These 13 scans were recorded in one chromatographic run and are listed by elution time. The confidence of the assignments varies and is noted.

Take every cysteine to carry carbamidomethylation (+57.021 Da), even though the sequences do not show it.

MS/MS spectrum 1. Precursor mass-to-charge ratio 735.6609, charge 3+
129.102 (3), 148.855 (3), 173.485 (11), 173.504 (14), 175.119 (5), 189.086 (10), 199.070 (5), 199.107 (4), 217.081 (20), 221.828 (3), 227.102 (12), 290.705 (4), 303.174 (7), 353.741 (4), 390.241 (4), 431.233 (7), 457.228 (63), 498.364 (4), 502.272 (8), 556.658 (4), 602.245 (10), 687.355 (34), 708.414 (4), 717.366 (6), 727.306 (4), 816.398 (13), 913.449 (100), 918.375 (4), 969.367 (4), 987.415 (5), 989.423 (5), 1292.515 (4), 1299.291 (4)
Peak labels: y8 = 913.449; y8 2+ = 457.228; y6 = 687.355; b2 = 217.081; y7 = 816.398; PE internal = 227.102; b12-H2O 2+ = 602.245; a2 = 189.086; y4 = 502.272; y3 = 431.233; y2 = 303.174; b10-H2O = 987.415; b2-H2O = 199.070; y1 = 175.119; b13 = 1292.515; b9 = 918.375; PE-CO internal = 199.107
Sequence: SESGEKNEGSESAPEGQAQQR
Reliability: 0.90
Bond coverage: 9 of 20
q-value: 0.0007

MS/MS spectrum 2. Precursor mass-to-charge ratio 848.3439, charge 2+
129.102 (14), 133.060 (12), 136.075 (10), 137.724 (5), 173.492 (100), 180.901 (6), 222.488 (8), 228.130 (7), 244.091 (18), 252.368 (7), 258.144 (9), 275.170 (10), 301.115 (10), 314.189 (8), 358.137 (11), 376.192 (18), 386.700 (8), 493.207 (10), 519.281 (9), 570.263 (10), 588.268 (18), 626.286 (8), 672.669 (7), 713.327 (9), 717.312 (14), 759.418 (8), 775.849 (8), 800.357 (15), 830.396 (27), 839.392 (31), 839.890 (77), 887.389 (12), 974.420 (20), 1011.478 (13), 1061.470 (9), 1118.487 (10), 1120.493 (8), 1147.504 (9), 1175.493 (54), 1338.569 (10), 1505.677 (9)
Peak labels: y13 = 1175.493; y10 = 974.420; b2 = 244.091; y4 = 376.192; y8 = 800.357; y9 = 887.389; b4 = 358.137; y12 = 1118.487; b3 = 301.115; Imm-Y = 136.075; y14 = 1338.569; y7 = 713.327; y11 = 1061.470; y6 = 626.286
Sequence: N[Deamidated]QGGYGGSSSSSSYGSGR
Reliability: 0.90
Could also be: NQ[Deamidated]GGYGGSSSSSSYGSGR, probability 0.05
The site of the modification is ambiguous.
Bond coverage: 12 of 17
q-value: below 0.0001

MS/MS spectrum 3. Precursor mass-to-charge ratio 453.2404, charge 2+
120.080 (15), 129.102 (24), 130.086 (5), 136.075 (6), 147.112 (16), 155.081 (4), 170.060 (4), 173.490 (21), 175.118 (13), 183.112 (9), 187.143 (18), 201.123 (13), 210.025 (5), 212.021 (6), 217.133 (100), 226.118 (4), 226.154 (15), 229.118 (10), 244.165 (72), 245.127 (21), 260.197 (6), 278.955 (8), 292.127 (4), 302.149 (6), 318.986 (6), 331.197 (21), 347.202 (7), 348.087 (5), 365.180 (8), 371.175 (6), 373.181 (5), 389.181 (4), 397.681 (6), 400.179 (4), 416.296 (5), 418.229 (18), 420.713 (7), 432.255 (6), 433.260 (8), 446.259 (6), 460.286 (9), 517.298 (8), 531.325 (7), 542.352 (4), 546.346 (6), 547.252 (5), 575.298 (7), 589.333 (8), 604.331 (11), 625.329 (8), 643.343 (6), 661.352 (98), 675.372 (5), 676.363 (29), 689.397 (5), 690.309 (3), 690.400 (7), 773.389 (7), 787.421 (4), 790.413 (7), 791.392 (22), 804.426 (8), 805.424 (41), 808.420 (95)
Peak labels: a2 = 217.133; y7 = 661.352; y8 = 808.420; y2 = 244.165; y1-H2O = 129.102; y8-NH3 = 791.392; b2 = 245.127; y3 = 331.197; y4 = 418.229; y1 = 147.112; Imm-F = 120.080; y2-H2O = 226.154; y6 = 604.331; y5 = 517.298; y8-H2O = 790.413; b3 = 302.149; y7-H2O = 643.343; b4-H2O = 371.175; y1-NH3 = 130.086; b4 = 389.181; FGS internal = 292.127
Sequence: PFGSVSSPK
Reliability: 0.99
Bond coverage: 8 of 8
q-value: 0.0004

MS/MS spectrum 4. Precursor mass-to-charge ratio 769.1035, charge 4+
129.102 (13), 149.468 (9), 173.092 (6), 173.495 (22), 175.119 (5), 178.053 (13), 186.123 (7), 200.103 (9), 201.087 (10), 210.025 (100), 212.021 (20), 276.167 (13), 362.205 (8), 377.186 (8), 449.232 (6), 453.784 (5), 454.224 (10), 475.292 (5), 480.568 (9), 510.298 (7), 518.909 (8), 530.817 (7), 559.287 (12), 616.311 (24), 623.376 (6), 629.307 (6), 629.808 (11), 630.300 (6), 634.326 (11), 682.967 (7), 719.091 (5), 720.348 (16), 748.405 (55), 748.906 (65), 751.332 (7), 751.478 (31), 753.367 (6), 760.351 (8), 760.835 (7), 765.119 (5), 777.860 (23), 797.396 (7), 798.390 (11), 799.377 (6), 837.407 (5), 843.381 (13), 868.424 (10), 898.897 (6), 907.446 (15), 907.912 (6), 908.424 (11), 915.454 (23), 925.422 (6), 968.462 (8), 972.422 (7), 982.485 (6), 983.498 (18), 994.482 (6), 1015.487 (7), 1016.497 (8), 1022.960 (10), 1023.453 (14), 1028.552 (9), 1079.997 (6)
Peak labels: y6 = 616.311; y15 2+ = 777.860; b9 = 915.454; y14 2+ = 720.348; y9 = 907.446; y19 2+ 13C = 1023.453; y16 2+ = 843.381; y2 = 276.167; y5 = 559.287; b12 2+ = 629.808; b2 = 201.087; y19 2+ = 1022.960; y9 2+ = 454.224; y14 3+ = 480.568; b10 = 1028.552; y7 2+ = 377.186; y15 3+ = 518.909; y18 2+ = 972.422; b14-NH3 2+ = 751.332; y10 = 994.482; y17 2+ = 907.912; b9-H2O 2+ = 449.232; y7 = 753.367; a2 = 173.092; y17-H2O 2+ = 898.897; y1 = 175.119
Sequence: AEVGKDESVITEEMN[Deamidated]GKEMSPGHGPGETR isolated at M+1
Reliability: 0.90
Bond coverage: 15 of 28

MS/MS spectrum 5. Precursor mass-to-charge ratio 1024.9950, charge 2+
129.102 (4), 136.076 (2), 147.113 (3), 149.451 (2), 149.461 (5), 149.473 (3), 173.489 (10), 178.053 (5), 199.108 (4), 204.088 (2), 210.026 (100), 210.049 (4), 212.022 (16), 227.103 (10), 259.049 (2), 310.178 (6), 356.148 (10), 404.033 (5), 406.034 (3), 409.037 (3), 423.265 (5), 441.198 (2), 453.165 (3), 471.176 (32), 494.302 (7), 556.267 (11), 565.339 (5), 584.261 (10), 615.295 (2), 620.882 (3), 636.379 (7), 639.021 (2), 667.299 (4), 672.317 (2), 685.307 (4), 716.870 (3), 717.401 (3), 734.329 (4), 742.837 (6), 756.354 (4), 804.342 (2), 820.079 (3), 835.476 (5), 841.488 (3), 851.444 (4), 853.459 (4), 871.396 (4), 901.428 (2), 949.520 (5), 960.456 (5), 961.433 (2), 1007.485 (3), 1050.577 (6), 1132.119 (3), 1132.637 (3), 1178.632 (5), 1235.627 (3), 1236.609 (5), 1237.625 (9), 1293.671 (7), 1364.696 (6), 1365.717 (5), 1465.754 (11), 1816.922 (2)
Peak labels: b4 = 471.176; y14 = 1465.754; a5 = 556.267; b3 = 356.148; b2 = 227.103; b5 = 584.261; y6 = 636.379; y4 = 494.302; y12 = 1293.671; y13 = 1364.696; y2 = 310.178; y10 = 1050.577; y9 = 949.520; y11 = 1178.632; y5 = 565.339; y8 = 835.476; y3 = 423.265; b6 = 685.307; a2 = 199.108; b7 = 756.354; y1-H2O = 129.102; b6-H2O = 667.299; b4-H2O = 453.165; y1 = 147.113; Imm-Y = 136.076
Sequence: PEEDITADQTNAQAAALYK
Reliability: 0.99
Bond coverage: 16 of 18
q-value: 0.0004

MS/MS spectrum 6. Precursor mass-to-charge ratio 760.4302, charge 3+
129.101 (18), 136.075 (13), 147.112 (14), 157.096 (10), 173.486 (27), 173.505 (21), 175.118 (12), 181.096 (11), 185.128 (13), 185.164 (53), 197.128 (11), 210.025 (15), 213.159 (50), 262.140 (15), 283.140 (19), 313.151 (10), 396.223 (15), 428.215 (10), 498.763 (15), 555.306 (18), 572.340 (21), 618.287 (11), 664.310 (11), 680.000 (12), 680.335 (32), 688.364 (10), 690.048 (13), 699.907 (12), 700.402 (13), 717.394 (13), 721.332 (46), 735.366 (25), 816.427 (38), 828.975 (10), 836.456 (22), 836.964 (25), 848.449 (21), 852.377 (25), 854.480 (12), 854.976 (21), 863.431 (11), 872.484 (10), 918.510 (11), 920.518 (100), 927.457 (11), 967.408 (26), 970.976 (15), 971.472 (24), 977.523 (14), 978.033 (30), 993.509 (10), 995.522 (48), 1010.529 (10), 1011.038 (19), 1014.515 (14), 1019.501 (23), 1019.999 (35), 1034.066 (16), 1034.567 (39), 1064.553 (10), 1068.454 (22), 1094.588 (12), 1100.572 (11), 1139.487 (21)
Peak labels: a2 = 185.164; b2 = 213.159; y17 2+ 13C = 978.033; y14 2+ 13C = 836.964; y14 2+ = 836.456; b15 2+ 13C = 854.976; y5 = 572.340; N[Ammonia-loss]GK internal = 283.140; y1-H2O = 129.101; y5-NH3 = 555.306; y18 2+ = 1034.066; IN[Ammonia-loss]GK internal = 396.223; y1 = 147.112; y17 2+ = 977.523; PITIFQ internal = 700.402; b15 2+ = 854.480; y9 = 1100.572; PTN internal = 313.151
Sequence: LVIN[Ammonia-loss]GKPITIFQERDPTNIK
Reliability: 0.35
Could also be: anything else, probability 0.65

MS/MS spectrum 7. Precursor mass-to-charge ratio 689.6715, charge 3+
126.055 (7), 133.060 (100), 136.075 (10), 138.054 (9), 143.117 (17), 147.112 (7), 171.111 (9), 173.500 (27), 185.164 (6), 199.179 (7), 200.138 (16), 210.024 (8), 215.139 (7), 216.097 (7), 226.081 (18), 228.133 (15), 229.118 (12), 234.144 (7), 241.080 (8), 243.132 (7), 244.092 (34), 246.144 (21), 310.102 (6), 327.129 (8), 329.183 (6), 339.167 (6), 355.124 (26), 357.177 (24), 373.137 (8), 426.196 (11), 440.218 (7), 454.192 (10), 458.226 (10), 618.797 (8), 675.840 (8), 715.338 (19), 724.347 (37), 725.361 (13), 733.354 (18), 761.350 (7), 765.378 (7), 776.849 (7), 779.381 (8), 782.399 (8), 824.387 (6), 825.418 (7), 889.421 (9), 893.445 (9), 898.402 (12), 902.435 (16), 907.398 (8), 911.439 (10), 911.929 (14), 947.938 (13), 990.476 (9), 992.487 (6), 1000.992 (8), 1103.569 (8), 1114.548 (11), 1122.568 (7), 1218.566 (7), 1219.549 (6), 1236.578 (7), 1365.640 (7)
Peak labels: y1 = 133.060; b13-H2O 2+ = 724.347; EN internal = 244.092; b3-H2O = 355.124; y3-H2O = 357.177; y2 = 246.144; b13 2+ = 733.354; EN-H2O internal = 226.081; GL-CO internal = 143.117; b16-H2O 2+ = 902.435; y2-H2O = 228.133; y2-NH3 = 229.118; b4-H2O = 454.192; b16 2+ = 911.439; QTLD internal = 458.226; b8-H2O = 889.421; GL internal = 171.111; b9-H2O = 990.476; b7 = 779.381; b3 = 373.137; b10-H2O = 1103.569; b11 2+ = 618.797; b2-H2O = 241.080; b7-H2O = 761.350; EL internal = 243.132; TL internal = 215.139; EN-CO internal = 216.097; b11 = 1236.578; b11-H2O = 1218.566; TLN internal = 329.183; b11-NH3 = 1219.549
Sequence: EENVGLHQTLDQTLNELN
Reliability: 0.90
Bond coverage: 6 of 17
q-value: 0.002

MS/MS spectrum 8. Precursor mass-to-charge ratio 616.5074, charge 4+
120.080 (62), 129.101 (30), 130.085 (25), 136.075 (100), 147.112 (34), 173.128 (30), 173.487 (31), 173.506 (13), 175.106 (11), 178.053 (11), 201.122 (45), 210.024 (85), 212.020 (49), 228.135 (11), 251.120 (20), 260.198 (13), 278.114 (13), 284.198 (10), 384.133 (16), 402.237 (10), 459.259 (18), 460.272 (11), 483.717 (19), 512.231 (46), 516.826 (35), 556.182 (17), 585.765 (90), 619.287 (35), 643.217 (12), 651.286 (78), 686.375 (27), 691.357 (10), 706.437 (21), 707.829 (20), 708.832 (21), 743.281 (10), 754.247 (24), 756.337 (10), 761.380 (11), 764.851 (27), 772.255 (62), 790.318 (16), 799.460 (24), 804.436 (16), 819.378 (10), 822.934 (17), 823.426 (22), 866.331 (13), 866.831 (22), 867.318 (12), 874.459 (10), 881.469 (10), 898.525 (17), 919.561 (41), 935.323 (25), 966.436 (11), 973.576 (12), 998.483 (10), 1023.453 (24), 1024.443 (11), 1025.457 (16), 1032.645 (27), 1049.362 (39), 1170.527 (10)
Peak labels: Imm-Y = 136.075; y11 2+ = 585.765; y12 2+ = 651.286; Imm-F = 120.080; b7 = 772.255; y10 2+ = 512.231; b9 = 1049.362; y6 = 619.287; y1 = 147.112; y1-H2O = 129.101; y14 2+ = 764.851; y1-NH3 = 130.085; b8 = 935.323; y10 = 1023.453; b7-H2O = 754.247; b15 2+ 13C = 866.831; y13 2+ = 707.829; y9 2+ = 483.717; y5 = 459.259; b5 = 556.182; b3 = 384.133; b15 2+ = 866.331; YN internal = 278.114; b6 = 643.217; NI internal = 228.135; y9 = 966.436; y11 = 1170.527; y4 = 402.237; y14-NH3 2+ = 756.337
Sequence: DMHGDSEYNIMFGPDICGPGTK with a sodium ion in place of a proton (+21.982 Da) (unlocalised)
Reliability: 0.90

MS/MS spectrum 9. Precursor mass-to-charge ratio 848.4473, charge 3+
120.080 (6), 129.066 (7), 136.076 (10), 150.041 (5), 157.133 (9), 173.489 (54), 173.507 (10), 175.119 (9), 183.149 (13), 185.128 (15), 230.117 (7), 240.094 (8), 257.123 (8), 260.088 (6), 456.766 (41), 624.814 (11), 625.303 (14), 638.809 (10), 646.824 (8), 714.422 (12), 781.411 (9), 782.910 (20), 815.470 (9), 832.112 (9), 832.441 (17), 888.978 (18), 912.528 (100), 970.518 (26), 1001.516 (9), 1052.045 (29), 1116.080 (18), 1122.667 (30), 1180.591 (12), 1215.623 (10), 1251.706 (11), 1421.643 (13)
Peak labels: y8 = 912.528; y8 2+ = 456.766; y10 = 1122.667; y17 2+ = 1052.045; y16 2+ = 970.518; y13 2+ = 782.910; y18 2+ = 1116.080; y15 2+ = 888.978; y14 2+ = 832.441; b2 = 185.128; b11 = 1421.643; y6 = 714.422; y20 2+ = 1215.623; Imm-Y = 136.076; y1 = 175.119; a2 = 157.133; y7 = 815.470; QQ internal = 257.123
Sequence: LAQQYYLVYQEPIPTAQLVQR plus a sodium ion in place of a proton (+21.982 Da), site not determined
Reliability: 0.90

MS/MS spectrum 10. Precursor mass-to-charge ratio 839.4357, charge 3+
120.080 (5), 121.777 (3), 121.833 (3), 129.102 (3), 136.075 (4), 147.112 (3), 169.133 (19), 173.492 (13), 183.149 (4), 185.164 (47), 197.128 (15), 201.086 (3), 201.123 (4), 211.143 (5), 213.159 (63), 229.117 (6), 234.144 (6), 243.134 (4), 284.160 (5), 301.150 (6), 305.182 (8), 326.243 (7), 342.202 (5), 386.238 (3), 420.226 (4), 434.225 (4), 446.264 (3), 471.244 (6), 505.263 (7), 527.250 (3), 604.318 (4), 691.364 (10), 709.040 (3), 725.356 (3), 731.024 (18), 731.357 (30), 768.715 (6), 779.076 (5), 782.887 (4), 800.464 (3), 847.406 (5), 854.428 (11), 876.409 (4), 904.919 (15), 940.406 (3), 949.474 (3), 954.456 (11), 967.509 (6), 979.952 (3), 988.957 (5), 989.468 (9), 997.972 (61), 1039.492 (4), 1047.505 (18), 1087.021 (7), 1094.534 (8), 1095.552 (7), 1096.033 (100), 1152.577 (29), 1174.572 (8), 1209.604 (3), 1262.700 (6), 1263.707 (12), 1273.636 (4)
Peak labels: none made
Sequence: no peptide assigned

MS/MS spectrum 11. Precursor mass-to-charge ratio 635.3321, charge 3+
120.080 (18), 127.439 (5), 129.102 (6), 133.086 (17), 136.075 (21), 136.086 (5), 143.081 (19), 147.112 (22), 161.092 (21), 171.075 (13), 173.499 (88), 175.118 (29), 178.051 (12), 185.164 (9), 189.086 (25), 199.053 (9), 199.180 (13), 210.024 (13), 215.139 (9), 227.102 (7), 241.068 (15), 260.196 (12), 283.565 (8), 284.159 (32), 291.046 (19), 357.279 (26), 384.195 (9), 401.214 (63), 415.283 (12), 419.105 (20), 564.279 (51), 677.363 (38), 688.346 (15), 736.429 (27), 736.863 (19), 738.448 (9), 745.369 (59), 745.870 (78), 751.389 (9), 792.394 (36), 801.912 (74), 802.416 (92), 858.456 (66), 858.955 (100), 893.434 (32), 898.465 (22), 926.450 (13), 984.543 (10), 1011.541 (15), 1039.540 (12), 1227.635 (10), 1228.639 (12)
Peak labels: none made
Sequence: not identified

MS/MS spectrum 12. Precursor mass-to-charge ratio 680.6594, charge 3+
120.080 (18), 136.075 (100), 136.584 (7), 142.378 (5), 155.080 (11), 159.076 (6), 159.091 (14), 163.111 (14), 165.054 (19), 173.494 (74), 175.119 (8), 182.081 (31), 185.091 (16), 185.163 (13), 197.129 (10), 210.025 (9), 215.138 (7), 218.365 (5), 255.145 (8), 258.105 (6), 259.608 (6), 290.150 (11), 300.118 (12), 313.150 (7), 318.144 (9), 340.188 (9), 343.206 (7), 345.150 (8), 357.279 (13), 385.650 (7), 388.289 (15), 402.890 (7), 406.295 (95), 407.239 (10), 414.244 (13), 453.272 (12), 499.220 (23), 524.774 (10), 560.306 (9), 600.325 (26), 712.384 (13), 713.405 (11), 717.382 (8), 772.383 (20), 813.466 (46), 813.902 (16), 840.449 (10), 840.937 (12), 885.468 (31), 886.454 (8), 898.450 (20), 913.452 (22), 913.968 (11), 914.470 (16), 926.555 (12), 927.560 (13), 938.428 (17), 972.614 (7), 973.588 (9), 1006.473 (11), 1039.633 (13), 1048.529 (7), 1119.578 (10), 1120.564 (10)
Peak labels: Imm-Y = 136.075; b8 = 885.468; y1 = 182.081; y4 = 499.220; b7 = 772.383; Imm-F = 120.080; b10 = 1119.578; PGY internal = 318.144; y2 = 345.150; b9 = 1048.529
Sequence: IPVEADFLYAYSTAPGYY
Reliability: 0.90
Bond coverage: 7 of 17
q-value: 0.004

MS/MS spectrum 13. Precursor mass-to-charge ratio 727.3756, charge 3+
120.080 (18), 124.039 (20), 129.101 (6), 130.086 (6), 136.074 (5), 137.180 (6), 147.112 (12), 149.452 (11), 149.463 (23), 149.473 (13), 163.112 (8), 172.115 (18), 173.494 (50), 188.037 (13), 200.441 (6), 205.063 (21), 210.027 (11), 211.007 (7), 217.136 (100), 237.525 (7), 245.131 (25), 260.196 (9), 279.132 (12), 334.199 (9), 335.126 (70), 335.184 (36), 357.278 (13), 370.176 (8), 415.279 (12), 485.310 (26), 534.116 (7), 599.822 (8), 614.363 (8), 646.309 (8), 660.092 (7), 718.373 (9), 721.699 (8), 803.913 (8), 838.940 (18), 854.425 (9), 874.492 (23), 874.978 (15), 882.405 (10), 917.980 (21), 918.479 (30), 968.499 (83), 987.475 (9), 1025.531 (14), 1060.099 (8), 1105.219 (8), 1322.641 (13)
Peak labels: a2 = 217.136; y18 2+ = 968.499; y17 2+ 13C = 918.479; y4 = 485.310; b2 = 245.131; y17 2+ = 917.980; y15 2+ = 838.940; y11 = 1322.641; y1 = 147.112; y7-H2O = 854.425; y2 = 260.196; y12 2+ = 718.373; precursor-NH3 3+ = 721.699; y1-H2O = 129.101; y1-NH3 = 130.086
Sequence: MITSAAGIISLLDEEEPQLK with a sodium ion in place of a proton (+21.982 Da); the site is not settled
Reliability: 0.40
Could also be: anything else, probability 0.60

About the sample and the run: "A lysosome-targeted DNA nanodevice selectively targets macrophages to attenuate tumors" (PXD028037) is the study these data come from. The sample was prepared from Mus musculus. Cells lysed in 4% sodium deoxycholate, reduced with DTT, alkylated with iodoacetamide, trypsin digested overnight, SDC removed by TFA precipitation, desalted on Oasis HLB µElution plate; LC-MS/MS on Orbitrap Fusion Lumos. Digest: trypsin. Instrument: Orbitrap Fusion Lumos; fragmentation: HCD.